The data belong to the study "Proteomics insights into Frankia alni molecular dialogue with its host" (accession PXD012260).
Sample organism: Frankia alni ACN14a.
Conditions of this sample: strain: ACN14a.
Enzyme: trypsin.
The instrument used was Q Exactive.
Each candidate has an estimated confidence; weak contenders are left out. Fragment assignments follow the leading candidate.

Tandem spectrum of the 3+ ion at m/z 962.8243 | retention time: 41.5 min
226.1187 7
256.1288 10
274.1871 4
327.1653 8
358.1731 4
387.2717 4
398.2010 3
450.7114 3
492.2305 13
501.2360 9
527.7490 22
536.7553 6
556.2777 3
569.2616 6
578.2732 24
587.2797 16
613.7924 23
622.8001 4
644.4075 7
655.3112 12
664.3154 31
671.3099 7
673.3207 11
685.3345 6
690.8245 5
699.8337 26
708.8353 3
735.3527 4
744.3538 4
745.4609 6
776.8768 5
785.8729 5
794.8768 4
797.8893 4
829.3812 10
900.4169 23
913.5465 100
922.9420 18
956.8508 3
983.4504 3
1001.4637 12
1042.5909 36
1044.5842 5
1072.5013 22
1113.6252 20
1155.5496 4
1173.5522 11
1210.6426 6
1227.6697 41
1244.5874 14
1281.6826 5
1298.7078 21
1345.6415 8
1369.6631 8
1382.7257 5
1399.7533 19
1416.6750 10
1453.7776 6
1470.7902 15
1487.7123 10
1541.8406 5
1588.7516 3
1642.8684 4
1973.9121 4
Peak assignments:
| m/z | ion |
|---|---|
| 913.5465 | y9 |
| 1227.6697 | y12 |
| 1042.5909 | y10 |
| 664.3154 | b15-H2O^2 |
| 699.8337 | b16-H2O^2 |
| 578.2732 | b13-H2O^2 |
| 613.7924 | b14-H2O^2 |
| 900.4169 | b10 |
| 527.7490 | b12-H2O^2 |
| 1072.5013 | b12 |
| 1298.7078 | y13 |
| 1113.6252 | y11 |
| 1399.7533 | y14 |
| 922.9420 | b21^2 |
| 587.2797 | b13^2 |
| 1470.7902 | y15 |
| 1244.5874 | b14 |
| 492.2305 | b11-H2O^2 |
| 1001.4637 | b11 |
| 673.3207 | b15^2 |
| 1173.5522 | b13 |
| 1487.7123 | b17 |
| 1416.6750 | b16 |
| 829.3812 | b9 |
| 501.2360 | b11^2 |
| 1345.6415 | b15 |
| 327.1653 | internal-PATG |
| 644.4075 | y6 |
| 671.3099 | b7 |
| 536.7553 | b12^2 |
| 1453.7776 | y15-NH3 |
| 745.4609 | y7 |
| 1210.6426 | y12-NH3 |
| 1382.7257 | y14-NH3 |
| 785.8729 | b18-H2O^2 |
| 1281.6826 | y13-NH3 |
| 1541.8406 | y16 |
| 1973.9121 | b22 |
| 1642.8684 | y17 |
| 794.8768 | b18^2 |
| 387.2717 | y3 |
| 735.3527 | b17-H2O^2 |
| 274.1871 | y2 |
| 1155.5496 | b13-H2O |
| 358.1731 | internal-ATAN |
| 744.3538 | b17^2 |
| 622.8001 | b14^2 |
| 983.4504 | b11-H2O |
| 556.2777 | b6 |
| 708.8353 | b16^2 |
| 1588.7516 | b18 |
| 450.7114 | b10^2 |
Top candidate: RGAAAEDSAATATATAATANAEPATGSLLVR
Probability correct: 99%
Alternatives: none close
Molecular formula: C118H200N38O46; Error: +1.1 ppm; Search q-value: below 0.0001; Protein: 3-(3-hydroxy-phenyl)propionate hydroxylase, FAD/NAD(P)-binding (FRAAL3395, Q0RKB9); Position in protein: 471-501; Species: Frankia alni; Precursor neutral mass: 2885.451 Da